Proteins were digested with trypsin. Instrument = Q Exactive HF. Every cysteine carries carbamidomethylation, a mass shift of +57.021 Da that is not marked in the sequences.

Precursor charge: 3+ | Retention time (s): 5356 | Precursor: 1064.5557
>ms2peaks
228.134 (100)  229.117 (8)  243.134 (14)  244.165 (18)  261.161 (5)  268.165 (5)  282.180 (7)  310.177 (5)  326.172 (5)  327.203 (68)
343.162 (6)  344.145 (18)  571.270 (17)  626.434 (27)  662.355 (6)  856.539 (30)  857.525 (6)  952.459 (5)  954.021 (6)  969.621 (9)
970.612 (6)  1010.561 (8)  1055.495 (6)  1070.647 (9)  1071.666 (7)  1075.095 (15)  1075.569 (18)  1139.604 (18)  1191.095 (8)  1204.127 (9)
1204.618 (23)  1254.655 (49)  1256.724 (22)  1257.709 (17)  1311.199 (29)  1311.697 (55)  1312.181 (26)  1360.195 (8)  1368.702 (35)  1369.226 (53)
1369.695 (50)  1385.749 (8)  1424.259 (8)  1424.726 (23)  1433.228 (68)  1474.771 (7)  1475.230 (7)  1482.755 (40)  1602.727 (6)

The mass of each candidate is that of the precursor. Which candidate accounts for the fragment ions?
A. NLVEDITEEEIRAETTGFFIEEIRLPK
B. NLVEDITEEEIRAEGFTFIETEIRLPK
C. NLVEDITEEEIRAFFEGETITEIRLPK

C
The matched b and y ions number 16 for A, 17 for B and 21 for C.

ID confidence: 0.99
Labelled peaks: b2+ (228.134); b3+ (327.203); y24++ (1433.228); y22++ isotope (1311.697); y21++ (1254.655); y25++ (1482.755); y23++ (1368.702); y7+ (856.539); y22++ (1311.199); y5+ (626.434); y24-NH3++ (1424.726); y11+ (1256.724); VED internal (344.145); y2+ (244.165); y19++ (1139.604); b5+ (571.270); y18++ (1075.095); EI internal (243.134); y8+ (969.621); y9+ (1070.647); y20++ (1204.127); VE internal (229.117); y23-NH3++ (1360.195); y12+ (1385.749); y17++ (1010.561); b25++ (1474.771); y16++ (954.021); b3-NH3+ (310.177)